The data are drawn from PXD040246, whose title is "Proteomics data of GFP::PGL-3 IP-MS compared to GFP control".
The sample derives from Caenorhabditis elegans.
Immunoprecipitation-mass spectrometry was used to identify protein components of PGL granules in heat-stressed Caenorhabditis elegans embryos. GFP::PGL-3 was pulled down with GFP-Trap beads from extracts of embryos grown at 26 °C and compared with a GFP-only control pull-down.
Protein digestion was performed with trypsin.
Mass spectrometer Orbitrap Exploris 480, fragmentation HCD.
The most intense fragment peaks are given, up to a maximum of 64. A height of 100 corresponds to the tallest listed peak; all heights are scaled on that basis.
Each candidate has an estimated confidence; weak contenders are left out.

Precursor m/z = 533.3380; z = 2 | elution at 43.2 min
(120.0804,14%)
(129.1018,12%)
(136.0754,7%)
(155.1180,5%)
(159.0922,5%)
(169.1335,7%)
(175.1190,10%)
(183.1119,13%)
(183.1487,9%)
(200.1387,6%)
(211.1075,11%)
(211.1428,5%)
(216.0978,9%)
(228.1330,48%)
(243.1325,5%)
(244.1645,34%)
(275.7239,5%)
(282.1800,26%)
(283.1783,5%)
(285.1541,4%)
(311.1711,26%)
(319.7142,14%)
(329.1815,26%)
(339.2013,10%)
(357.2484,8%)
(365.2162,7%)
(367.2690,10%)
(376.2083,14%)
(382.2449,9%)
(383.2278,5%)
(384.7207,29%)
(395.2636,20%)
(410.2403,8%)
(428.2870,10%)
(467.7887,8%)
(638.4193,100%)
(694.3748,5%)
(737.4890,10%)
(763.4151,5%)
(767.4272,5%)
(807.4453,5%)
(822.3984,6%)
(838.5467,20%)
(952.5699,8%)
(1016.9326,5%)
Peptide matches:
  LNTVPIALPK (confidence 0.99)
Mods: none | Chemical formula: C50H88N12O13 | Calculated mass: 1064.6594 Da | Bond coverage: 7 of 9 | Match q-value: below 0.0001 | Species: Caenorhabditis elegans | Neutral mass: 1064.661 Da | Stretches of unproven order: P5-I6, P9-K10
Peak assignments:
mz,ion
129.10,y(1)-18
183.15,int(PI-28)
200.14,a(2)
211.11,b(2)-17
211.14,int(PI)
216.10,int(NT)
228.13,b(2)
244.16,y(2)
282.18,int(PIA)
311.17,b(3)-18
319.71,y(6)^2
329.18,b(3)
357.25,y(3)
395.26,int(PIAL)
410.24,b(4)-18
428.29,y(4)
467.79,y(9)-18^2
638.42,y(6)
737.49,y(7)
838.55,y(8)
952.57,y(9)